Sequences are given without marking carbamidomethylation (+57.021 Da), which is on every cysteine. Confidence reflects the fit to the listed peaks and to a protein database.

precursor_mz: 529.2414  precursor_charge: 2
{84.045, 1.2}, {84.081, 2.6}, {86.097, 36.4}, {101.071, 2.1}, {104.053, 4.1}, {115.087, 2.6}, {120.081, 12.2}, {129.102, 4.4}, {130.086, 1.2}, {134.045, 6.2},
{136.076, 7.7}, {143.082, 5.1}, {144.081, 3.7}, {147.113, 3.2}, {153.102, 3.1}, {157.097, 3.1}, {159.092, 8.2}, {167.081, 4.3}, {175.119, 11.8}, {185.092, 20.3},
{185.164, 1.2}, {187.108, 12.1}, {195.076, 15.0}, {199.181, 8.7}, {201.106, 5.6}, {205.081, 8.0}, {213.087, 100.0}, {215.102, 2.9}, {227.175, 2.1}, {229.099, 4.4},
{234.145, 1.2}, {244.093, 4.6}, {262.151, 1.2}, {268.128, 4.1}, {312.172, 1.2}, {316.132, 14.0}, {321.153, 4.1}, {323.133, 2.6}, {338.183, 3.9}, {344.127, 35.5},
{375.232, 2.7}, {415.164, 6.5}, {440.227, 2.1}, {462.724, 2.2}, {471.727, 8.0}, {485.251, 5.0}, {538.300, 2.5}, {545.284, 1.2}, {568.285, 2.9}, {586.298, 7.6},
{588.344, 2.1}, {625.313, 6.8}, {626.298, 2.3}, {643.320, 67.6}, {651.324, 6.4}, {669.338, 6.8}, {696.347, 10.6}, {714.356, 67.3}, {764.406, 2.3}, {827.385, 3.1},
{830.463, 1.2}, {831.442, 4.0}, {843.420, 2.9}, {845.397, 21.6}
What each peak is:
m/z 213.087: b2
m/z 643.320: y5
m/z 714.356: y6
m/z 344.127: b3
m/z 845.397: y7
m/z 185.092: a2
m/z 195.076: b2-H2O
m/z 316.132: a3
m/z 120.081: immonium F
m/z 175.119: y1
m/z 696.347: y6-H2O
m/z 471.727: y8++
m/z 136.076: immonium Y
m/z 586.298: y4
m/z 625.313: y5-H2O
m/z 415.164: b4
m/z 201.106: internal-PM-CO
m/z 485.251: y3
m/z 229.099: internal-PM
m/z 321.153: y2-NH3
m/z 104.053: immonium M
m/z 338.183: y2
m/z 827.385: y7-H2O
m/z 568.285: y4-H2O
m/z 626.298: y5-NH3
m/z 462.724: y8-H2O++
ID: (+27.99)-SPMAGTFYR (prob. 85%)
Modifications: formylation on the N-terminus | Calculated monoisotopic mass: 1056.4699 Da | Precursor error: -1.5 ppm | Backbone bonds with an ion: 8 of 8

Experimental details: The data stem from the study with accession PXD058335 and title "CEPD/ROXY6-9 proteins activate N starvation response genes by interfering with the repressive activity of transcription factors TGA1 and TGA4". Derived from Arabidopsis thaliana. Experimental condition: strain: Col-0; material: root; treatment: biotin 150 µM, 1 h; extract: streptavidin pull-down of biotinylated proteins. Enzyme used for proteolysis: trypsin. Analysis was carried out on Q Exactive HF. Processing: isotope clusters collapsed and converted to charge 1; other peaks left as measured.